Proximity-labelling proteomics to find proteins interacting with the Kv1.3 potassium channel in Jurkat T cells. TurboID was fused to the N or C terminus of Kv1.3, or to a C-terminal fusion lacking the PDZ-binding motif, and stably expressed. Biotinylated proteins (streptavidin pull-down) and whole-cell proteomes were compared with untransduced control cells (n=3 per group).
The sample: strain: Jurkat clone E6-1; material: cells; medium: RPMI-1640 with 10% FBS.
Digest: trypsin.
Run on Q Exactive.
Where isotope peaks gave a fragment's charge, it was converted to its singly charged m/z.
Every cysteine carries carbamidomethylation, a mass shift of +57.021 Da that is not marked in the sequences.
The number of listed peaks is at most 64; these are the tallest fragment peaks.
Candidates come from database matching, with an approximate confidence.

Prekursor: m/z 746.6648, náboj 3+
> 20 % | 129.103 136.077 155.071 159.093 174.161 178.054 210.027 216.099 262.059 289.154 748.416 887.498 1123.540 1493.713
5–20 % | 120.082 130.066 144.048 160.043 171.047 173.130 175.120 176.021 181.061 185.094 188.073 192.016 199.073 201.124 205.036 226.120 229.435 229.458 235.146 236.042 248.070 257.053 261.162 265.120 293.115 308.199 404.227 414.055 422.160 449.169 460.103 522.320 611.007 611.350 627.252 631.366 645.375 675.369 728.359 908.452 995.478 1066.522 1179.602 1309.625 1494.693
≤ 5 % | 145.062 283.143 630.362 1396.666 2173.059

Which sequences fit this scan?
SQSCGPQPSWGASCPELRPH
Reliability: 99%
Competing matches: none found

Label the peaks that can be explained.
159.093: immonium W, 199.073: b2-NH3, 216.099: b2, 283.143: int. GPQ, 522.320: y4, 748.416: y6, 908.452: y7, 995.478: y8, 1066.522: y9, 1123.540: y10, 1309.625: y11, 1396.666: y12, 1493.713: y13

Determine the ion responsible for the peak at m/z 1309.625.
m/z 1309.625 is labelled y11, which refers to the last 11 residues (WGASCPELRPH), charge 1+.

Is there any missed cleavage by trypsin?
There are none.